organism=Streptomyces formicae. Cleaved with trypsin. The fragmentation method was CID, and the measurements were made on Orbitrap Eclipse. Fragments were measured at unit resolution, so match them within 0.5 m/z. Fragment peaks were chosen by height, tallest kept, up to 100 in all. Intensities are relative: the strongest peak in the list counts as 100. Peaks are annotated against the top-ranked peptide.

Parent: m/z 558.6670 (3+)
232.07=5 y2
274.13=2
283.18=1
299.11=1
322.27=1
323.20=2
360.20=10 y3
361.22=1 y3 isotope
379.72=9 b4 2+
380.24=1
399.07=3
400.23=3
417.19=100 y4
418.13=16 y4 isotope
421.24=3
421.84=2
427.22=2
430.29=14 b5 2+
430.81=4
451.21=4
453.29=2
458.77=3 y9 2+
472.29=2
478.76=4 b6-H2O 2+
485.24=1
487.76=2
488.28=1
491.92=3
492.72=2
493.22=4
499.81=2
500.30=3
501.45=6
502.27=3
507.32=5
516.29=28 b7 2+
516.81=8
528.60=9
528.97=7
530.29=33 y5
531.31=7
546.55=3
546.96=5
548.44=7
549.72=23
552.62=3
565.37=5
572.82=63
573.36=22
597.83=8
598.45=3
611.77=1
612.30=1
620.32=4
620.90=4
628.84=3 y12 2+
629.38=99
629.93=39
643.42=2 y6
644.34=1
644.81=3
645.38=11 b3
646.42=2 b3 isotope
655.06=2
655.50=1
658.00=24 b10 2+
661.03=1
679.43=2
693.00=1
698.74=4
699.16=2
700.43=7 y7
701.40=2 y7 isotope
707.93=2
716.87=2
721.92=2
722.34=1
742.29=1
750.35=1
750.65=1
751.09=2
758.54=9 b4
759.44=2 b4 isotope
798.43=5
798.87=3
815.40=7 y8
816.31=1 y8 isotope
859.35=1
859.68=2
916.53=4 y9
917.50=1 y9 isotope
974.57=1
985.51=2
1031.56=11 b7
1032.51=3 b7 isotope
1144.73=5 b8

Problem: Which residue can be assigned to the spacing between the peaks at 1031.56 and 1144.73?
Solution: Observed difference: 113.17. Matching residue: leucine or isoleucine (L/I). Residue mass: 113.08.

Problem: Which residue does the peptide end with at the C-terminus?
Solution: The residue is arginine (R).

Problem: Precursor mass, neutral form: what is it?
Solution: A neutral mass of 1672.979 Da follows from (m/z − 1.00728) × 3.

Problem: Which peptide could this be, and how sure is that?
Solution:
  [TMTpro]-LLNLTDGLLGQGR	secure

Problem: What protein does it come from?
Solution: Putative ATPase (KY5_1602, A0A291Q4D4), residues 280 to 292 (other genes whose proteins hold it: 1).

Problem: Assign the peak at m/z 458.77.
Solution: mz=458.77; ion=y9 2+; description=the last 9 residues (TDGLLGQGR), charge 2+

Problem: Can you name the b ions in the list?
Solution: b3, b4, b5, b7, b8 and b10.

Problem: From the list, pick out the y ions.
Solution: y2, y3, y4, y5, y6, y7, y8, y9 and y12.